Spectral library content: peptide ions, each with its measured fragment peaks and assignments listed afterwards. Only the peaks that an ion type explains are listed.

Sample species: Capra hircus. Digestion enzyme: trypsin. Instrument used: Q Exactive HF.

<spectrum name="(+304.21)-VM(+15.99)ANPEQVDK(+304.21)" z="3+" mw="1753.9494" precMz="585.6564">
<MZ>101.071 305.209 333.123 355.161 376.287 404.277 451.314 487.314 551.313 558.350 566.342 594.352 622.351 665.409 672.393 736.393 776.438 793.469</MZ>
<rel_int>22 31 6 24 10 100 50 12 36 9 47 7 19 18 42 59 12 11</rel_int>
<ion>"imm. Q" "cleaved tag" "internal M(+15.99)AN" "internal PEQ" "a1" "b1" "y1" "b2-CH4SO" "b2" "b3-CH4SO" "y2" "a3" "b3" "y3" "b4-CH4SO" "b4" "y4-NH3" "y4"</ion>
</spectrum>
Match probability: 99%